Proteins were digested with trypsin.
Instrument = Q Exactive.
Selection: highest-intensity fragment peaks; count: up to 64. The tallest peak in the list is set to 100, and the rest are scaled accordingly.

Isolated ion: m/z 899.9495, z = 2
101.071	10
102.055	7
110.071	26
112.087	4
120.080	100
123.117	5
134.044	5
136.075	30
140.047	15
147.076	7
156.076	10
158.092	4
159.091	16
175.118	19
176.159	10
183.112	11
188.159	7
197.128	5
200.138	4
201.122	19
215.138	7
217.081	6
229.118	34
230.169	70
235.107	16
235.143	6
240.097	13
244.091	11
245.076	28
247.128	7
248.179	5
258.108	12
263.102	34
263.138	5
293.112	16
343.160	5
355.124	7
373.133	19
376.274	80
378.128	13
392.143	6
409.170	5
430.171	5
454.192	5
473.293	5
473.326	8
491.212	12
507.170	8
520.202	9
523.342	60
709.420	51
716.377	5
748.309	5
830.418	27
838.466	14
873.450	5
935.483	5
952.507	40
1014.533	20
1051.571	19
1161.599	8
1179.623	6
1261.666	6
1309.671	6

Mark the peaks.
376.27 (y(1) +K[TMT6plex]) | 523.34 (y(2) +F) | 709.42 (y(3) +W) | 838.47 (y(4) +E) | 952.51 (y(5) +N) | 1051.57 (y(6) +V) | 1179.62 (y(7) +Q) | 229.12 (b(2) +LD) | 491.21 (b(4) +FD) | 748.31 (b(6) +EQ) | 935.48 (y(5)-NH3) | 201.12 (a(2)) | 217.08 (DE-CO internal) | 235.11 (DF-CO internal) | 240.10 (EQ-H2O internal) | 244.09 (NE internal) | 245.08 (DE internal) | 258.11 (EQ internal) | 263.10 (DF internal) | 343.16 (VNE internal) | 355.12 (DEQ-H2O internal) | 373.13 (DEQ internal) | 378.13 (DFD internal) | 392.14 (FDE internal) | 430.17 (NEW internal) | 507.17 (DFDE internal) | 520.20 (FDEQ internal) | 101.07 (immonium Q) | 102.06 (immonium E) | 120.08 (immonium F) | 159.09 (immonium W) | 230.17 (whole tag)

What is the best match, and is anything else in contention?
- LDFDEQVNEWFK[TMT6plex]: high, 99%

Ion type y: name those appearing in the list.
y1, y2, y3, y4, y5, y6 and y7.